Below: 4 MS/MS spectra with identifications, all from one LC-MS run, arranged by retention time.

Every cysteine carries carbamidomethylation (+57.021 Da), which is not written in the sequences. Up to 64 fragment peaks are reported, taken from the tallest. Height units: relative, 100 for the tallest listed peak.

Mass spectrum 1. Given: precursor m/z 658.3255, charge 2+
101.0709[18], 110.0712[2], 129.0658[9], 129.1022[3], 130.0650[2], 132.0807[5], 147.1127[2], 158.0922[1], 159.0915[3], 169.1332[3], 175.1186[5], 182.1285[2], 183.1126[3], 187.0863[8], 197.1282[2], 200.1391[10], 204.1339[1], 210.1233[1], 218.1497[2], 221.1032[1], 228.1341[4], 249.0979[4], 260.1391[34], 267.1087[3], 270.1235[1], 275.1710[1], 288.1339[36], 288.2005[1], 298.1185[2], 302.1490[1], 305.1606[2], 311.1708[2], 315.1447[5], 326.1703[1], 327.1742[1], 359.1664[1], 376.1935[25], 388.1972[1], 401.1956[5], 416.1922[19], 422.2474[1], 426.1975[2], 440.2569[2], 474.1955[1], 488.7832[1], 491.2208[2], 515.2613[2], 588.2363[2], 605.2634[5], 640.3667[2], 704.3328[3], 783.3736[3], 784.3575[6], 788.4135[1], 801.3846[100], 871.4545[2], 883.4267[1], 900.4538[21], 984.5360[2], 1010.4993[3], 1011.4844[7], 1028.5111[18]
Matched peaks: y1 +R (175.1186), y4 +GGS (376.1935), y5 +D (491.2208), y6 +N (605.2634), y7 +V (704.3328), y8 +P (801.3846), y8^2 (401.1956), y9 +V (900.4538), y10 +Q (1028.5111), b2 +TW (288.1339), b3 +Q (416.1922), b4 +V (515.2613), y1-NH3 (158.0922), y3-NH3 (302.1490), y4-NH3 (359.1664), y5-NH3 (474.1955), y6-NH3 (588.2363), y8-H2O (783.3736), y8-NH3 (784.3575), y9-NH3 (883.4267), y10-H2O (1010.4993), y10-NH3 (1011.4844), b2-H2O (270.1235), a2 (260.1391), a3 (388.1972), int(VP-CO) (169.1332), int(VP) (197.1282), int(QV-CO) (200.1391), int(QV) (228.1341), int(PVN) (311.1708), int(WQ) (315.1447), int(PVND) (426.1975), imm Q (101.0709), imm W (159.0915)
Call: TWQVPVNDGGSR (very strong)
Protein match: Titin (TTN, Q8WZ42) | Species: Homo sapiens | Precursor neutral mass: 1314.636 Da | Stretches of unproven order: T1-W2, G9-S11

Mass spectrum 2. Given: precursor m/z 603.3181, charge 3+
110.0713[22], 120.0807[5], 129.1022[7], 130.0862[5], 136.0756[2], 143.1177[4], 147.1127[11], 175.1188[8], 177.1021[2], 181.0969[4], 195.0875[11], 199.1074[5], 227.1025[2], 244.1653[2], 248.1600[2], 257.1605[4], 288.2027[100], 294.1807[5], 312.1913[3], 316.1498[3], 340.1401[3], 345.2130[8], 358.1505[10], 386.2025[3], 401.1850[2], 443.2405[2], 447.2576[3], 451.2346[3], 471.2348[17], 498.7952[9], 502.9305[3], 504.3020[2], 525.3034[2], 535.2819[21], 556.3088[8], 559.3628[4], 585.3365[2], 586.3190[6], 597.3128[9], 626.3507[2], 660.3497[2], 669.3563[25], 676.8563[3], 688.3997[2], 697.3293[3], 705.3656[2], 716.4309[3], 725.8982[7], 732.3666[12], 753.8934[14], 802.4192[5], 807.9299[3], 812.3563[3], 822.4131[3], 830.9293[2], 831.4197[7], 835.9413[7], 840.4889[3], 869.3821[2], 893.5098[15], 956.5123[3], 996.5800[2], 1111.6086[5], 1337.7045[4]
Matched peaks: y1 +K (147.1127), y2 +T (248.1600), y3 +P (345.2130), y7 (840.4889), y9 +GV (996.5800), y9^2 (498.7952), y10 +N(+0.98) (1111.6086), y10^2 (556.3088), y12 +PE (1337.7045), y12^2 (669.3563), y13^2 +L (725.8982), y15^2 +GY (835.9413), b2 +HG (195.0875), b3 +Y (358.1505), b4 +L (471.2348), b6 +PE (697.3293), b7 +N(+0.98) (812.3563), b8 +G (869.3821), b13^2 (732.3666), b15^2 +PT (831.4197), y1-H2O (129.1022), y1-NH3 (130.0862), y12-H2O^2 (660.3497), b3-H2O (340.1401), b15-H2O^2 (822.4131), a4 (443.2405), parent-H2O^3 (597.3128), int(PT-H2O) (181.0969), int(PT) (199.1074), int(PE) (227.1025), imm H (110.0713), imm Y (136.0756)
Call: HGYLPEN(+0.98)GVLRPEPTK (very strong)
Protein match: Synaptopodin (SYNPO, Q8N3V7) | Species: Homo sapiens | Precursor neutral mass: 1806.932 Da | Stretches of unproven order: P5-E6, L10-E13

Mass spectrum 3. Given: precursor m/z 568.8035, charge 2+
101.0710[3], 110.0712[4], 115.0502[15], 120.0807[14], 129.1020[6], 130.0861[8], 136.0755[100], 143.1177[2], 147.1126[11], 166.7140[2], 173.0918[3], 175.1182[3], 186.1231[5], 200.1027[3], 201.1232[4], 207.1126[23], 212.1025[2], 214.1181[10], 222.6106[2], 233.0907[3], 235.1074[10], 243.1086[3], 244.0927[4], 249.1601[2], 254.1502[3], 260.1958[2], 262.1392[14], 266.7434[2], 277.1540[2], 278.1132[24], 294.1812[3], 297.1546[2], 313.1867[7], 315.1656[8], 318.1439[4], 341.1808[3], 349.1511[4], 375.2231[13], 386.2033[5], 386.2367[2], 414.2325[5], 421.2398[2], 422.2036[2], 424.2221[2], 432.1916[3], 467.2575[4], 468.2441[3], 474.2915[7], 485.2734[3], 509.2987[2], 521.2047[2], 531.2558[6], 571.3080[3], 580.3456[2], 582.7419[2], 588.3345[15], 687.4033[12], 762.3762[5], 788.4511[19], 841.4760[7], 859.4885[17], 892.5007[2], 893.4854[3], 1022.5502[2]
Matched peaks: y1 +K (147.1126), y2 +D (262.1392), y3 +L (375.2231), y4 +V (474.2915), y5 +N (588.3345), y6 +V (687.4033), y7 +T (788.4511), y8 +A (859.4885), y9 +Y (1022.5502), b1 +(+43.01)-A (115.0502), b2 +Y (278.1132), b3 +A (349.1511), b7 (762.3762), y1-H2O (129.1020), y1-NH3 (130.0861), y5-NH3 (571.3080), y8-H2O (841.4760), y8-H2O^2 (421.2398), b4-H2O (432.1916), b5-H2O (531.2558), int(AT) (173.0918), int(VN-CO) (186.1231), int(TV) (201.1232), int(YA-CO) (207.1126), int(VN) (214.1181), int(YA) (235.1074), int(TVN-H2O) (297.1546), int(VNV) (313.1867), int(TVN) (315.1656), int(ATVN) (386.2033), int(TVNV) (414.2325), imm Y (136.0755)
Call: (+43.01)-AYATVNVLDK (very strong)
Protein match: Titin (TTN, Q8WZ42) | Species: Homo sapiens | Precursor neutral mass: 1135.592 Da | Stretches of unproven order: none

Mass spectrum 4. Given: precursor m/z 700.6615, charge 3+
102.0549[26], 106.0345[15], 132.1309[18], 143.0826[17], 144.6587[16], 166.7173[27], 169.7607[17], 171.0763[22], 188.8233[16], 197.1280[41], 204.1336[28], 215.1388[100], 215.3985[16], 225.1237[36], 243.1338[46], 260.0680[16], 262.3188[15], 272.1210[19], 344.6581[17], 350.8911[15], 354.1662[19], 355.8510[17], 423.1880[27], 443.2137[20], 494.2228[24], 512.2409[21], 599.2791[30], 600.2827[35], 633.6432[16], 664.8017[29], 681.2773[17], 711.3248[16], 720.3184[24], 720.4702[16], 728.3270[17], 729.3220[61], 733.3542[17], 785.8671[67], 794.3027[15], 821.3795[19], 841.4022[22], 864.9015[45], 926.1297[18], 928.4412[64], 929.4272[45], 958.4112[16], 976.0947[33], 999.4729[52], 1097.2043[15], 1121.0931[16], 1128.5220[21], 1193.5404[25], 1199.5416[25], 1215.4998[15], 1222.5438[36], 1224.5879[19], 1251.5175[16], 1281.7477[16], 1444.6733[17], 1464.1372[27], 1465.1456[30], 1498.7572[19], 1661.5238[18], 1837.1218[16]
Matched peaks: y2 +GK (204.1336), y5 +HEE (599.2791), y6 +E (728.3270), y7 +L (841.4022), y8 +S (928.4412), y9 +A (999.4729), y10 +E (1128.5220), y11 +A (1199.5416), y11^2 (600.2827), y12^2 +E (664.8017), y13^2 +E (729.3220), y14^2 +L (785.8671), y15^2 +A (821.3795), y16^2 +S (864.9015), y17^2 +Q(+0.98) (929.4272), b2 +EL (243.1338), y13-H2O^2 (720.3184), b2-H2O (225.1237), b3-H2O (354.1662), b5-H2O (512.2409), a1 (102.0549), a2 (215.1388), int(ALEE) (443.2137)
Call: ELQ(+0.98)SALEEAEASLEHEEGK (very strong)
Precursor neutral mass: 2098.963 Da | Stretches of unproven order: E1-L2, H15-E17, G18-K19

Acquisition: The sample material stems from Homo sapiens. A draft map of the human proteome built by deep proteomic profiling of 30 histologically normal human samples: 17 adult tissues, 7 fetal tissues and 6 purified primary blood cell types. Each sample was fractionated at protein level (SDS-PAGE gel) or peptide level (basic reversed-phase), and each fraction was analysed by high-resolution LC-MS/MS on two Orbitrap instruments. The fragments were produced by HCD.